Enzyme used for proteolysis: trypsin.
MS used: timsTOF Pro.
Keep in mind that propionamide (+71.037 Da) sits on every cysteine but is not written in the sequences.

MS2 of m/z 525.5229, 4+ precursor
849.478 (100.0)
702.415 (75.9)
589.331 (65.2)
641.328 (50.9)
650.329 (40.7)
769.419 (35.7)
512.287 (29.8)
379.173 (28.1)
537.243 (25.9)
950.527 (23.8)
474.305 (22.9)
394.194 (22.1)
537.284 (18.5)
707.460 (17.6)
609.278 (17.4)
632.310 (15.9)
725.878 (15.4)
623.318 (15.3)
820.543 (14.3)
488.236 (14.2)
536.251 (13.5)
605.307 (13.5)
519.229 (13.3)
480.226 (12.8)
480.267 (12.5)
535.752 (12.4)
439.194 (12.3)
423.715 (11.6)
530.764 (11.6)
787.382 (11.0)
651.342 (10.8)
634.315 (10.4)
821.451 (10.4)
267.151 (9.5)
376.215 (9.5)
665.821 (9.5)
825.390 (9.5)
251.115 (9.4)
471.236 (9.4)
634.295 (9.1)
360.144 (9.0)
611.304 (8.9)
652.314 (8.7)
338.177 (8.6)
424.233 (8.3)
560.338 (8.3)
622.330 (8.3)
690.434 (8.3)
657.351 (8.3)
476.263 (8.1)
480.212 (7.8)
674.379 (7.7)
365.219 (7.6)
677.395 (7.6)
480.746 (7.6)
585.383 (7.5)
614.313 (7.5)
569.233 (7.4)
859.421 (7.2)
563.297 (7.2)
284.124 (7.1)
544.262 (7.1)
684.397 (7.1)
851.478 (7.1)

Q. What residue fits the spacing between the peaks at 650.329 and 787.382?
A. They sit 137.053 apart, and that matches histidine (H) (residue mass 137.059).

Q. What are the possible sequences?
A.
#1 (+42.01)-AHQTGIHATEELKEFFAK	99%

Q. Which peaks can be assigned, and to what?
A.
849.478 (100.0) n/a
702.415 (75.9) n/a
589.331 (65.2) n/a
641.328 (50.9) y5+
650.329 (40.7) b6+
769.419 (35.7) y6+
512.287 (29.8) y4+
379.173 (28.1) b3+
537.243 (25.9) b5+
950.527 (23.8) n/a
474.305 (22.9) n/a
394.194 (22.1) b7++
537.284 (18.5) n/a
707.460 (17.6) n/a
609.278 (17.4) b11++
632.310 (15.9) b6-H2O+
725.878 (15.4) n/a
623.318 (15.3) y5-H2O+
820.543 (14.3) n/a
488.236 (14.2) n/a
536.251 (13.5) b10-NH3++
605.307 (13.5) n/a
519.229 (13.3) b5-H2O+
480.226 (12.8) b4+
480.267 (12.5) n/a
535.752 (12.4) b10-H2O++
439.194 (12.3) int HATE
423.715 (11.6) n/a
530.764 (11.6) n/a
787.382 (11.0) b7+
651.342 (10.8) n/a
634.315 (10.4) n/a
821.451 (10.4) n/a
267.151 (9.5) n/a
376.215 (9.5) y6-H2O++
665.821 (9.5) b12++
825.390 (9.5) n/a
251.115 (9.4) b2+
471.236 (9.4) b9-H2O++
634.295 (9.1) n/a
360.144 (9.0) n/a
611.304 (8.9) n/a
652.314 (8.7) n/a
338.177 (8.6) n/a
424.233 (8.3) n/a
560.338 (8.3) n/a
622.330 (8.3) a6+
690.434 (8.3) n/a
657.351 (8.3) n/a
476.263 (8.1) n/a
480.212 (7.8) n/a
674.379 (7.7) n/a
365.219 (7.6) y3+
677.395 (7.6) n/a
480.746 (7.6) n/a
585.383 (7.5) n/a
614.313 (7.5) n/a
569.233 (7.4) n/a
859.421 (7.2) b15-NH3++
563.297 (7.2) n/a
284.124 (7.1) n/a
544.262 (7.1) n/a
684.397 (7.1) n/a
851.478 (7.1) n/a

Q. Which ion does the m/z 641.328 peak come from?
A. The signal at m/z 641.328 is annotated y5+: the last 5 residues (EFFAK), charge 1+.

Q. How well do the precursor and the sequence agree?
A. Computed m/z 525.5194, giving +6.7 ppm error.

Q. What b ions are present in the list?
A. b2, b3, b4, b5, b6, b7, b11 and b12.

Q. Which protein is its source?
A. Twinfilin-2 (TWF2, Q6IBS0), residues 2 to 19.